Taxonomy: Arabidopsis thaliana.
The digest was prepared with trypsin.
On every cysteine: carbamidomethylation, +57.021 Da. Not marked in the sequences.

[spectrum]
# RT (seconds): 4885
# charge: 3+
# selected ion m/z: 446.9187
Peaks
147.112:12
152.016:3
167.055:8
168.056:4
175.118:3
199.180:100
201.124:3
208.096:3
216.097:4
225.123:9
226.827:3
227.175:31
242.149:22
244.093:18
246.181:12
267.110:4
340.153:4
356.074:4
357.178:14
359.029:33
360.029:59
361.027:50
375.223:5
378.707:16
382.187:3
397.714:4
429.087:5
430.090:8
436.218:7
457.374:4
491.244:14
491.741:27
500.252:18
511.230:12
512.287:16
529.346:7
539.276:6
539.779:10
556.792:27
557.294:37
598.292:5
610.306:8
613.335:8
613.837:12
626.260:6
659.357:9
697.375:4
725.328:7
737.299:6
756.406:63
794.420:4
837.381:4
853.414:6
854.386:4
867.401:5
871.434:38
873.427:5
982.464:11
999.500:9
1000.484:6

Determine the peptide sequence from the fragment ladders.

At charge 3+, a precursor m/z of 446.9187 gives a neutral mass of 1337.734 Da.

y-ion ladder, read starting at the C-terminus, from H2O plus a proton (19.018):
y1 147.112: +128.094 = K
y2 246.181: +99.069 = V
y3 375.223: +129.042 = E
y4 512.287: +137.064 = H
y5 659.357: +147.070 = F
y6 756.406: +97.049 = P
y7 871.434: +115.028 = D
y8 999.500: +128.066 = Q
Taking the last y ion from MH+ leaves 339.24 = unidentified residues

Reading, N- to C-terminus: {339.24}QDPFHEVK (unresolved stretches are given as masses).

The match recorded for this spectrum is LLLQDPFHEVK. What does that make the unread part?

339.24: LLL, 339.252 by calculation
The peptide's calculated mass is 1337.734 Da.

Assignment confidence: firm, 99%
Peak labels: [(147.112, "y1 +K"), (246.181, "y2 +V"), (375.223, "y3 +E"), (512.287, "y4 +H"), (659.357, "y5 +F"), (756.406, "y6 +P"), (378.707, "y6++"), (871.434, "y7 +D"), (436.218, "y7++"), (999.500, "y8 +Q"), (500.252, "y8++"), (556.792, "y9++ +L"), (613.335, "y10++ +L"), (227.175, "b2 +LL"), (853.414, "y7-H2O"), (982.464, "y8-NH3"), (491.244, "y8-H2O++"), (491.741, "y8-NH3++"), (199.180, "a2"), (216.097, "internal-QD-CO"), (242.149, "internal-LQ"), (244.093, "internal-QD"), (267.110, "internal-HE"), (357.178, "internal-LQD"), (382.187, "internal-PFH"), (511.230, "internal-PFHE"), (557.294, "y9++ isotope"), (613.837, "y10++ isotope")]